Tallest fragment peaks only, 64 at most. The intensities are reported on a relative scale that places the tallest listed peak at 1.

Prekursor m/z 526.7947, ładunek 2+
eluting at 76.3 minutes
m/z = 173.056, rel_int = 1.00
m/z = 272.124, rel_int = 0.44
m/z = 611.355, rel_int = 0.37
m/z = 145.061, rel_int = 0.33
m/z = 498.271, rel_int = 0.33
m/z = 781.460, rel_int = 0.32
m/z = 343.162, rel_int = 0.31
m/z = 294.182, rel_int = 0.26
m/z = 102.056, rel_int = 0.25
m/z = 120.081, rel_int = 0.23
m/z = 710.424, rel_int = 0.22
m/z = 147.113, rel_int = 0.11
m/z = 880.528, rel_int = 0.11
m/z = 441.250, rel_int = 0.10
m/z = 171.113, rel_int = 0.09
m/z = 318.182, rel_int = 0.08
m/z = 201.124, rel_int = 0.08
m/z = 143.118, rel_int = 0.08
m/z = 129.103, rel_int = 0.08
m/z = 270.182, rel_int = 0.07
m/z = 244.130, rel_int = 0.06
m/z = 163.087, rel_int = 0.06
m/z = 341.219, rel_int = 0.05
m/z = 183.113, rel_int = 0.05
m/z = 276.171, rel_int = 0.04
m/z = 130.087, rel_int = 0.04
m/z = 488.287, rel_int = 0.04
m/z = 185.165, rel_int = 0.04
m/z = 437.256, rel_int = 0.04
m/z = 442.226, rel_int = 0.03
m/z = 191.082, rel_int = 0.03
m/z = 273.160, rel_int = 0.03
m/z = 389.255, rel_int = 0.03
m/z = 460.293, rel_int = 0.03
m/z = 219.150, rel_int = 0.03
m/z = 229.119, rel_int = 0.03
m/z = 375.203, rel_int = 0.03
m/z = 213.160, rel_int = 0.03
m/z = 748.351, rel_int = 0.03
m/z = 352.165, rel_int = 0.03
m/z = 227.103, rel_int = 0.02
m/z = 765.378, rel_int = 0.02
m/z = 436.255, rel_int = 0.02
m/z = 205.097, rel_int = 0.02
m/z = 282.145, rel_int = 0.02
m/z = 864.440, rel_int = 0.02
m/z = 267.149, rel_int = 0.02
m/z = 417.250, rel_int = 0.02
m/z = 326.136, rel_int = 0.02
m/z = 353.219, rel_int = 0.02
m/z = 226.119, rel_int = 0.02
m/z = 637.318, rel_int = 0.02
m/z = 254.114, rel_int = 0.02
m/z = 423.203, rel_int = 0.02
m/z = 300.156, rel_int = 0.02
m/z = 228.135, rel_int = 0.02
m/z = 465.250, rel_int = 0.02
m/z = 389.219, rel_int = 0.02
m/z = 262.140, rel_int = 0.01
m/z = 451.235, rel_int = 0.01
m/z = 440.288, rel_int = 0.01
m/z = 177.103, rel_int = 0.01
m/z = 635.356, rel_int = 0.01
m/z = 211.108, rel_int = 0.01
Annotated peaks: y(1) 147.113 | y(2) 294.182 | y(3) 441.250 | y(4) 498.271 | y(5) 611.355 | y(6) 710.424 | y(7) 781.460 | y(8) 880.528 | b(1) 173.056 | b(2) 272.124 | b(3) 343.162 | b(4) 442.226 | y(1)-H2O 129.103 | y(1)-NH3 130.087 | y(2)-H2O 276.171 | b(2)-H2O 254.114 | a(1) 145.061 | a(2) 244.130 | int VA-CO 143.118 | int VA 171.113 | int GF-CO 177.103 | int VI-CO 185.165 | int GF 205.097 | int VI 213.160 | int VAV 270.182 | int IGF 318.182 | int AVIG 341.219 | int GFF 352.165 | int VIGF 417.250 | int IGFF 465.250 | imm(E) 102.056 | imm(F) 120.081
Candidate sequences:
1. [Carbamyl]-EVAVIGFFK 0.90
PTMs: carbamylation on the N-terminus
Theoretical neutral mass: 1051.5702 Da
Precursor mass error: +4.4 ppm
Bond coverage: 8 of 8
Protein match: Protein disulfide-isomerase (LOC116295368, A0A6P8I2E5)
Order not shown by the fragments: none

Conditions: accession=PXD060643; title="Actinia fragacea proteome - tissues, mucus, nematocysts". Material from Actinia fragacea was analysed. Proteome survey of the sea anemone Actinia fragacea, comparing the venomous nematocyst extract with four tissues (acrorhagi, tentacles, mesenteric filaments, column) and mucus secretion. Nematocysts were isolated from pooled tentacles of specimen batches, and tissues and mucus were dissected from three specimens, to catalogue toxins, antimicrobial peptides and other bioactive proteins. Conditions of this sample: extract: SDT buffer protein extract, trypsin digest. Peptides were produced with trypsin as the protease. Precursors were fragmented using HCD; instrument: Q Exactive HF.